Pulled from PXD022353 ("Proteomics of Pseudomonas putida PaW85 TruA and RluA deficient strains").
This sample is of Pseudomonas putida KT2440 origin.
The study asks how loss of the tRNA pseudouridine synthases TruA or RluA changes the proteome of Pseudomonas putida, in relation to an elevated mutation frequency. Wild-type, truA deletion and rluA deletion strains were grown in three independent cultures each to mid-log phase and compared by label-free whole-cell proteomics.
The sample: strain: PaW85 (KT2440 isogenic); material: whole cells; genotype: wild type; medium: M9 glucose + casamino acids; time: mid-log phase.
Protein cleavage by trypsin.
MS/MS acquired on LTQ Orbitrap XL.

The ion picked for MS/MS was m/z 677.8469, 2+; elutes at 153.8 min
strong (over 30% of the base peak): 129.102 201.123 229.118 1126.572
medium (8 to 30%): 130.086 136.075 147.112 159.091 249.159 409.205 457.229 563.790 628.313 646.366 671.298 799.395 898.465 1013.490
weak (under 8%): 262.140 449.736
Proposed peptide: VELDVKFDFDK
Certainty: 0.99
Chemical formula: C63H95N13O20 | Matched intensity: 85% | Source protein: Outer membrane porin F (oprF, Q88L46) | Protein's organism: Pseudomonas putida | Neutral mass: 1353.679 Da | Order not fixed by the main ion series: F7-D8
Assignments: 147.112 y1, 262.140 y2, 409.205 y3, 671.298 y5, 799.395 y6, 898.465 y7, 449.736 y7(2+), 1013.490 y8, 1126.572 y9, 563.790 y9(2+), 628.313 y10(2+), 229.118 b2, 457.229 b4, 129.102 y1-H2O, 130.086 y1-NH3, 201.123 a2